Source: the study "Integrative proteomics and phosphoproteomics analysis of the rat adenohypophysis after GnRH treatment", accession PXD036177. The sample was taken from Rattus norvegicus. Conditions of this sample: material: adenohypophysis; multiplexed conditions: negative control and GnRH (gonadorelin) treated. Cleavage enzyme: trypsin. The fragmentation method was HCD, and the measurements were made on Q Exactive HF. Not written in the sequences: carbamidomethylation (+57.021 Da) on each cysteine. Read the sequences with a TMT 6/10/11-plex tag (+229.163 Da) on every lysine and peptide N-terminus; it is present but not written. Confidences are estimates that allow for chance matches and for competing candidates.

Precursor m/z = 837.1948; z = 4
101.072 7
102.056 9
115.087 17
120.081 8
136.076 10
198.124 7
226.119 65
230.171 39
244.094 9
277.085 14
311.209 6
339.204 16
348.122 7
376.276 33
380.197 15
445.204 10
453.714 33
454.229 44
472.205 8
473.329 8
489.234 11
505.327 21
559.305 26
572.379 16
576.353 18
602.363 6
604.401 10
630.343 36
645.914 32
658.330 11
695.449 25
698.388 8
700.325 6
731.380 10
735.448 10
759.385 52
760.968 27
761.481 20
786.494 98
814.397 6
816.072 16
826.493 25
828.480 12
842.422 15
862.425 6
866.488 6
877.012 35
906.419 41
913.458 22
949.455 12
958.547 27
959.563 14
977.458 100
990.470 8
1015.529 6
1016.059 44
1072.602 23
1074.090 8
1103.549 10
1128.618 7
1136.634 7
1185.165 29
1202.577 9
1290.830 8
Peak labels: 101.072 imm Q, 102.056 imm E, 120.081 imm F, 136.076 imm Y, 198.124 internal PQ-CO, 226.119 internal PQ, 230.171 whole tag, 277.085 internal EM(ox), 339.204 internal PQI, 348.122 internal AEM(ox), 376.276 y1, 454.229 internal PQID, 559.305 b4, 572.379 y6(2+), 576.353 y3, 604.401 internal VFK, 630.343 b5, 645.914 y7(2+), 695.449 y8(2+), 735.448 internal MVFK, 759.385 b6, 760.968 y9(2+), 786.494 y5, 826.493 y10(2+), 842.422 b7-CH4SO, 877.012 y11(2+), 906.419 b7, 913.458 b8-CH4SO, 958.547 y12(2+), 977.458 b8, 1016.059 y13(2+), 1072.602 y14(2+), 1136.634 y15(2+), 1185.165 y16(2+), 1202.577 b10, 1290.830 y7
Ranked matches:
* GGTNAEM(ox)APQIDYTMMVFKPIAEK (prob. 99%)
Modified residues: oxidation on M7
Chemical formula: C140[13C]12H244N31[15N]3O43S3
Mass error: +2.2 ppm
Matched intensity: 76%
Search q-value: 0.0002
Source protein: RNA 3'-terminal phosphate cyclase (Rtca, A0A8I6AF49)
Protein's organism: Rattus norvegicus
Neutral mass: 3344.750 Da